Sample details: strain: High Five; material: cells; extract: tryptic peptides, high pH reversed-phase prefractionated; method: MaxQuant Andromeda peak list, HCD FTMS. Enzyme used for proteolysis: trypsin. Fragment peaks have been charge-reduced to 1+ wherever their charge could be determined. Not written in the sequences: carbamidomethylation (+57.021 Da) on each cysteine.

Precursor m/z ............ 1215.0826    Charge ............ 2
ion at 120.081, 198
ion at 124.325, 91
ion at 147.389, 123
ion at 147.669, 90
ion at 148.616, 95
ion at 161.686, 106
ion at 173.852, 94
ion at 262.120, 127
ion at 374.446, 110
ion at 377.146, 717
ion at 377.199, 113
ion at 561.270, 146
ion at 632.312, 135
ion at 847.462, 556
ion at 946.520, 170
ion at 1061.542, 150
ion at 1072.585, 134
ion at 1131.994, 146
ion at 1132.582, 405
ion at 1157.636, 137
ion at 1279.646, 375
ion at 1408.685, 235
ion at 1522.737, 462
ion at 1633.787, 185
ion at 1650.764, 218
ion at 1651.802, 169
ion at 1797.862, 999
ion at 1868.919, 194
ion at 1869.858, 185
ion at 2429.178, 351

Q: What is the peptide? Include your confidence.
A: FNDLAAFQNEFADVSKEEQVK
Confidence: confident, 99%

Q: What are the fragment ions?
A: 1797.862 (b16), 377.146 (b3), 847.462 (y7), 1522.737 (y13), 1132.582 (y10), 1279.646 (y11), 1408.685 (y12), 1650.764 (y14), 120.081 (immonium F), 1868.919 (y16), 1633.787 (y14-NH3), 946.520 (y8), 1061.542 (y9), 561.270 (b5), 632.312 (b6), 262.120 (b2)